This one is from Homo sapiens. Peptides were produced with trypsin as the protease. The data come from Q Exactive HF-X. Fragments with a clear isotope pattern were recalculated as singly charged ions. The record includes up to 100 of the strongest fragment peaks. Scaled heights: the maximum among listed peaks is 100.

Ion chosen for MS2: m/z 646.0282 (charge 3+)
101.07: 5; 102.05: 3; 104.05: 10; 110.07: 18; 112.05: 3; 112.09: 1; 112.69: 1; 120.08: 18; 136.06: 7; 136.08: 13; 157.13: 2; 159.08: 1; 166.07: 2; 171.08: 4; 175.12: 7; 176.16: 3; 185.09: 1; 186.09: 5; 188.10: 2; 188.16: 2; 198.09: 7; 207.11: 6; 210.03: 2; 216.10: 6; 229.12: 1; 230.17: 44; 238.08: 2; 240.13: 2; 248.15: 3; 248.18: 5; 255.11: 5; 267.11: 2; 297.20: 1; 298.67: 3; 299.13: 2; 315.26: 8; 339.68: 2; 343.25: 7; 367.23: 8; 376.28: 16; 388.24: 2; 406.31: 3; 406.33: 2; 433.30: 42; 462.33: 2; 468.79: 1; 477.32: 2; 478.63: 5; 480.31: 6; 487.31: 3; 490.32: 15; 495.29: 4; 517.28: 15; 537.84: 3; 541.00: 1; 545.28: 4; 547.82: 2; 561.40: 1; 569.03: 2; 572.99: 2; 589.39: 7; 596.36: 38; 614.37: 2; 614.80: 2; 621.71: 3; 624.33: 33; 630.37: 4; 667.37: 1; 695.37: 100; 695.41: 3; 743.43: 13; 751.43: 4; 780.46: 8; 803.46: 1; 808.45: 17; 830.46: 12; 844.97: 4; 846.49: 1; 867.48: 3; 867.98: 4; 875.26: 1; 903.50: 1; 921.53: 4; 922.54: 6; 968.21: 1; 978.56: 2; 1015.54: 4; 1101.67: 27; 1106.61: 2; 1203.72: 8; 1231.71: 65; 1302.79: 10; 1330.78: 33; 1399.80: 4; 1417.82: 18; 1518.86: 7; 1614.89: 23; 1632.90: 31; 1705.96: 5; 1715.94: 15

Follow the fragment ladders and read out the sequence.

Precursor at m/z 646.0282 and 3+, hence neutral mass 1935.063 Da.

We read the y series from the C-terminus, starting from water plus a proton (19.018):
y1 376.28: +357.26 = K(+229.16)
y2 433.30: +57.02 = G
y3 596.36: +163.06 = Y
y4 743.43: +147.07 = F
y5 830.46: +87.03 = S
y7 1015.54: +185.08 = a gap that may be A + N, or G + Q (this step gives no order)
Gap from the last y ion to MH+: 920.53 = unidentified residues

b ladder from the N-terminus, baseline proton = 1.007:
b1 367.23: +366.22 = H with the terminal +229.16
b2 495.29: +128.06 = Q
b3 624.33: +129.04 = E
b4 695.37: +71.04 = A
b5 808.45: +113.08 = L/I
b6 921.53: +113.08 = L/I
b7 978.56: +57.03 = G
b8 1106.61: +128.05 = Q

This spectrum was matched to [+229.1629]-HQEALIGQSFYGK[+229.1629], which has a computed mass of 1935.062 Da. The mass differences alone cannot distinguish L from I.

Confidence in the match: 99%
What each peak is: 695.37 -> b4, 230.17 -> cleaved tag, 433.30 -> y2, 596.36 -> y3, 624.33 -> b3, 110.07 -> H immonium, 120.08 -> F immonium, 808.45 -> b5, 376.28 -> y1, 136.08 -> Y immonium, 743.43 -> y4, 830.46 -> y5, 367.23 -> b1, 780.46 -> a5, 101.07 -> Q immonium, 495.29 -> b2, 921.53 -> b6, 1015.54 -> y7, 248.15 -> b2^2+, 102.05 -> E immonium, 978.56 -> b7, 339.68 -> b4-NH3^2+, 1106.61 -> b8, 667.37 -> a4